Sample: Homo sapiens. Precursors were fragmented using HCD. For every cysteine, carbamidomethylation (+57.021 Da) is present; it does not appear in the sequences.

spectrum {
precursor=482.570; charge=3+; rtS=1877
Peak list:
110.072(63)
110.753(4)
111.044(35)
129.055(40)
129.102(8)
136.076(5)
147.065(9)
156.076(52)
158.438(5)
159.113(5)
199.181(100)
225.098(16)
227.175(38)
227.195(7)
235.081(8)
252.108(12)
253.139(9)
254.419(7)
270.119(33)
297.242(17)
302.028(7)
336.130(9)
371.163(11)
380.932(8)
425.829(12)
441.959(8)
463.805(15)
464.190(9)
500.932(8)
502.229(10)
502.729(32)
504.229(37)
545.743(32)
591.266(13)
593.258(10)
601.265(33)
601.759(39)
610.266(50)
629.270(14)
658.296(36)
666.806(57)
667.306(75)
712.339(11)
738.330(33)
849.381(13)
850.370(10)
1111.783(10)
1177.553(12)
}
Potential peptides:
#1 ILESHQFSPHNH (prob. 0.99)
Mods: none
Formula: C64H92N20O19
Bond coverage: 9 of 11
Measured neutral mass: 1444.688 Da
Residues whose order the peaks leave open: H5-Q6, P9-H10
Annotation: 110.072 imm H, 156.076 y1, 199.181 a2, 225.098 internal SH, 227.175 b2, 252.108 y2-H2O, 270.119 y2, 502.229 y8++, 504.229 y4, 545.743 y9++, 591.266 y5, 601.265 y10-H2O++, 610.266 y10++, 658.296 y11-NH3++, 666.806 y11++, 667.306 y11++ M+1, 738.330 y6